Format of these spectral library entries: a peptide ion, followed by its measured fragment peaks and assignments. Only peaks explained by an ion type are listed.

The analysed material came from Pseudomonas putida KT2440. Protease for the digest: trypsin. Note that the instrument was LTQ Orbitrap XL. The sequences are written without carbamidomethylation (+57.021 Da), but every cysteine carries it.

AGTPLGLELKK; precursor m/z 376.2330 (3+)
800.521[0.17] y7
687.441[0.59] y6
519.321[0.24] y10-H2O++
517.334[0.05] y4
449.293[0.83] y8++
388.295[0.10] y3
299.865[0.22] y8+++
211.144[0.15] internal-PL
183.149[0.55] internal-PL-CO
147.113[0.37] y1
130.087[0.10] y1-NH3
129.102[0.79] y1-H2O
129.065[0.11] b2
86.097[1.00] immonium L/I
84.081[0.31] immonium K-NH3
84.045[0.39] immonium E-H2O
Certainty: 99%

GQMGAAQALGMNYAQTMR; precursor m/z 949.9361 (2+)
1582.742[0.12] y15
1454.691[0.32] y13
1383.642[0.40] y12
1255.595[0.50] y11
1184.553[0.51] y10
1071.467[1.00] y9
883.407[0.11] y7
516.220[0.03] b6
260.104[0.04] internal-QM
186.087[0.31] b2
175.118[0.20] y1
Certainty: 99%